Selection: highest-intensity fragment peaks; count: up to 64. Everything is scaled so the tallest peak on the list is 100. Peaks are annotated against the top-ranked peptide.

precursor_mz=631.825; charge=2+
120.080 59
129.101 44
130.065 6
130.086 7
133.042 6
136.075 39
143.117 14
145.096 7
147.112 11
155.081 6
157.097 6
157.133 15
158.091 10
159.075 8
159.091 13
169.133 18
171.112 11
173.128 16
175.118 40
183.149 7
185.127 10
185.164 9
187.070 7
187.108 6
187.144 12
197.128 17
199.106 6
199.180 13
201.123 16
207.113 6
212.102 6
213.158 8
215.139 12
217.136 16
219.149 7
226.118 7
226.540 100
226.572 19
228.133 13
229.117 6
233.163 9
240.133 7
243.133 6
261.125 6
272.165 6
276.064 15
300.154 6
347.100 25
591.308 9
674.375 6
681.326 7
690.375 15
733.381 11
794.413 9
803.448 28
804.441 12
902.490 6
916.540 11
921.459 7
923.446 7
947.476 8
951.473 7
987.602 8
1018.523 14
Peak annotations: y1 = 175.118, y7 = 803.448, b3 = 347.100, b2 = 276.064, y6 = 690.375, y8 = 916.540, y1-NH3 = 158.091, y5 = 591.308, a1 = 133.042
Peptide: C[Carbamidomethyl]DALLVDTISR (prob. 50%); alternatively C[Carbamidomethyl]DALLVDTLSR (prob. 50%)
The I/L forms fit the peaks equally well.

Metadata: Sample details: material: tomb wall material. The sample was digested using trypsin. Instrument of acquisition: Orbitrap Exploris 480.